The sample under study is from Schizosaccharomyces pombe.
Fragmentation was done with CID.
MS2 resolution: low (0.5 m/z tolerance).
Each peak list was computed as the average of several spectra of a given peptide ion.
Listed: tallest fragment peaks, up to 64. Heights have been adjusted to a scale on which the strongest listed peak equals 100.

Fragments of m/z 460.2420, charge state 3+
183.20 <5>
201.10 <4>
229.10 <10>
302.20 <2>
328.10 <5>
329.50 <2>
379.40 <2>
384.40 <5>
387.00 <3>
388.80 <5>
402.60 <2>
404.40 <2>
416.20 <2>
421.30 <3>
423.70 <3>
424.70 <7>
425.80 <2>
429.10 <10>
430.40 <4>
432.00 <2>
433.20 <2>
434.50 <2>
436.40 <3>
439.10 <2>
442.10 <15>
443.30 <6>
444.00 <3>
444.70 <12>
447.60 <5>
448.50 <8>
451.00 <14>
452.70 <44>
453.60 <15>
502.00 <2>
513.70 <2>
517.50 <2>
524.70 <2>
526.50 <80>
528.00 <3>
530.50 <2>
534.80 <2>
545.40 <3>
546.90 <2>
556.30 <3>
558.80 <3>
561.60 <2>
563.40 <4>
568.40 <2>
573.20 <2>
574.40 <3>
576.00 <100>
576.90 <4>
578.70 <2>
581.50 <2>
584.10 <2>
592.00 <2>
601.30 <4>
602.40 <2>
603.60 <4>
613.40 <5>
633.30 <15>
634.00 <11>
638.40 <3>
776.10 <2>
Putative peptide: LDVFGAYSHLTR
Confidence in the match: secure, 99%
Theoretical neutral mass: 1377.7041 Da
Intensity explained: 51%
Bonds covered: 4 of 11
From protein: Transcriptional regulatory protein moc3 (moc3, Q9UT46)
Residues: 271-282
Organism: Schizosaccharomyces pombe
Stretches of unproven order: V3-F4, G5-Y7, S8-R12
Fragment assignments:
| m/z | ion |
|---|---|
| 613.40 | y5 |
| 452.70 | y8(2+) |
| 576.00 | y10(2+) |
| 633.30 | y11(2+) |
| 229.10 | b2 |
| 526.50 | y9(2+) or y4 |